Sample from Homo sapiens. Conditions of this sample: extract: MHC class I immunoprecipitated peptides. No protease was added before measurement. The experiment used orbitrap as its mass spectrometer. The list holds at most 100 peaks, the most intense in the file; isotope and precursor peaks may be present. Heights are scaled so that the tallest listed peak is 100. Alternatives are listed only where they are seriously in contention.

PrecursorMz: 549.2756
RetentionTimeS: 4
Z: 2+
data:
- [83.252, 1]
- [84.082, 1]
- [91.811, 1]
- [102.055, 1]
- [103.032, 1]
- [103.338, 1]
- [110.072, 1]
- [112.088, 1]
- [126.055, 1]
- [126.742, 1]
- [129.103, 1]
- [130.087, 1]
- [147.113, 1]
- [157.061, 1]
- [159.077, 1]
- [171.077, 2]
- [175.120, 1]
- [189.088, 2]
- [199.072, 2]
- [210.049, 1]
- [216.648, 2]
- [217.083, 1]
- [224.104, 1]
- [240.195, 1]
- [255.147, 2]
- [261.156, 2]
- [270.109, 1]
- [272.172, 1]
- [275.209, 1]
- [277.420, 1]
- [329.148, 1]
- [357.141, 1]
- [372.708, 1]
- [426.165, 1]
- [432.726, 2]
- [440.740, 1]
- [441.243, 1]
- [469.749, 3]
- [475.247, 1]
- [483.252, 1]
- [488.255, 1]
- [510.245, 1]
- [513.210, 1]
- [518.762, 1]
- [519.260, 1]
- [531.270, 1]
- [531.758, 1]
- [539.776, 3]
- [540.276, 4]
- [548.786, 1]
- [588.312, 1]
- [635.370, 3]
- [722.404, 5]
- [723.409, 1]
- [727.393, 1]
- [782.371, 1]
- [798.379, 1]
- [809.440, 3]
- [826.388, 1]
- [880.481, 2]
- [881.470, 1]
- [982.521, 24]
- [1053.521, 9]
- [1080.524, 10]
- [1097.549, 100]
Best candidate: DTHRTNTPR [0.99]
Modified residues: none
Elemental formula: C43H72N18O16
Calculated mass: 1096.5374 Da
Precursor mass error: -0.7 ppm
Intensity explained: 70%
Order not shown by the fragments: T5-T7
Interpreted peaks: 175.120 y1 | 272.172 y2 | 588.312 y5 | 372.708 y6(2+) | 881.470 y7 | 441.243 y7(2+) | 982.521 y8 | 217.083 b2 | 510.245 b4 | 826.388 b7 | 255.147 y2-17 | 727.393 y6-17 | 432.726 y7-17(2+) | 483.252 y8-17(2+) | 199.072 b2-18 | 189.088 a2 | 540.276 parent-18(2+) | 1097.549 parent | 110.072 imm. H | 112.088 imm. R-17